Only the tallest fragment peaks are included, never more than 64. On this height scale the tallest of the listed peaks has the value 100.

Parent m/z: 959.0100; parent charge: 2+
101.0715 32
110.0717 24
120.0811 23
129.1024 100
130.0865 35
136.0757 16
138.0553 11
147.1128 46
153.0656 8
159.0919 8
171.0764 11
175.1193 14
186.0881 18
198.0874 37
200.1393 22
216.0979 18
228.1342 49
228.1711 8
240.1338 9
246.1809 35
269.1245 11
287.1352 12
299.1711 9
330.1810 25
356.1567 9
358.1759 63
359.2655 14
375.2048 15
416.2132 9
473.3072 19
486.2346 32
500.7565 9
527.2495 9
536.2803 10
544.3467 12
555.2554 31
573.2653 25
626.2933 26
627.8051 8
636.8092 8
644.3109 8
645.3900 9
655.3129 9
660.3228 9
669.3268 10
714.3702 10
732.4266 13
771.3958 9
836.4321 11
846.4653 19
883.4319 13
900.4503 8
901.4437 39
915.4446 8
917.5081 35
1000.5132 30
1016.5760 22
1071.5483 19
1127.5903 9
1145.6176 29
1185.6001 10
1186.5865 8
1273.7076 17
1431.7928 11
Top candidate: (-17.03)-QFVQSAKEVANSTANLVK (prob. 99%)
Mods: cyclisation to pyroglutamate on the N-terminus
Molecular formula: C84H137N23O28
Monoisotopic mass: 1916.0003 Da
Mass error: +2.7 ppm
Intensity explained: 85%
Bonds covered: 15 of 17
Source protein: Talin-1 (TLN1, Q9Y490)
Position in protein: 1524-1541
Residues whose order the peaks leave open: Q1-V3
Annotated peaks:
imm(Q) 101.07
imm(F) 120.08
y1-H2O 129.10
y1-NH3 130.09
y1 147.11
AN internal 186.09
QS-H2O internal 198.09
AK internal 200.14
QS internal 216.10
VQ internal 228.13
y2-H2O 228.17
y2 246.18
QSA-H2O internal 269.12
QSA internal 287.14
ANL internal 299.17
a3 330.18
b3 358.18
y3 359.27
FVQ internal 375.20
SAKE internal 416.21
y4 473.31
b4 486.23
b9^2+ 500.76
b10^2+ 536.28
y5 544.35
b5-H2O 555.26
b5 573.27
b6-H2O 626.29
b12-H2O^2+ 627.81
b12^2+ 636.81
b6 644.31
y6 645.39
y7 732.43
b16^2+ 836.43
y8 846.47
b8-H2O 883.43
b8 901.44
y9 917.51
b9 1000.51
y10 1016.58
b10 1071.55
y11-H2O 1127.59
y11 1145.62
b11 1185.60
y12 1273.71
y14 1431.79

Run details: Organism: Homo sapiens. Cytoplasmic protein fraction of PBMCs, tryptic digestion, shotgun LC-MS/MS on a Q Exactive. Sample details: material: peripheral blood mononuclear cells; treatment: inflammatory stimulation; extract: cytoplasmic protein fraction; method: Q Exactive, shotgun LC-MS/MS. Digestion of the proteins employed trypsin. The fragments were produced by HCD.